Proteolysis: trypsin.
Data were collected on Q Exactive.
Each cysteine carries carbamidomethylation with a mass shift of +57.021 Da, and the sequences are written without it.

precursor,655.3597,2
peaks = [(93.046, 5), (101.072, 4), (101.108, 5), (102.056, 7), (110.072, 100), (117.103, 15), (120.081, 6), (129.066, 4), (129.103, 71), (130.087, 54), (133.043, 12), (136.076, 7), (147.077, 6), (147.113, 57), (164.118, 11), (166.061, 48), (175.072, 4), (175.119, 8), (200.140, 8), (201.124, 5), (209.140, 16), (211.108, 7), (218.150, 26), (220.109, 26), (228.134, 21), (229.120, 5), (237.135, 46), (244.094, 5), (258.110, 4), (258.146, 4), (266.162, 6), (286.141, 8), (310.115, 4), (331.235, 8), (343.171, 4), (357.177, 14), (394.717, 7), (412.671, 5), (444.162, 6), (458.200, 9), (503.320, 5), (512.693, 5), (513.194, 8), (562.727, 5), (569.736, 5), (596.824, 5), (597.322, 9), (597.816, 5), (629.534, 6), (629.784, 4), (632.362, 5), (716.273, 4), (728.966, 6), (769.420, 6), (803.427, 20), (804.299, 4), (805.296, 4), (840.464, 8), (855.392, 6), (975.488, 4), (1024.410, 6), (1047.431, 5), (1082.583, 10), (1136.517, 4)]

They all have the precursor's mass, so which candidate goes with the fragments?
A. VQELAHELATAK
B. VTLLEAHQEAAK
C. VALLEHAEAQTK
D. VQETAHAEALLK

Option A, VQELAHELATAK.

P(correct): 99%
Annotated peaks:
101.072 Q immonium
101.108 K immonium
102.056 E immonium
110.072 H immonium
129.103 y1-H2O
130.087 y1-NH3
147.113 y1
200.140 a2
201.124 y2-NH3
211.108 b2-NH3
218.150 y2
228.134 b2
258.110 int. QE
357.177 b3
503.320 y5
596.824 y11-H2O²⁺
632.362 y6
769.420 y7
840.464 y8
1082.583 y10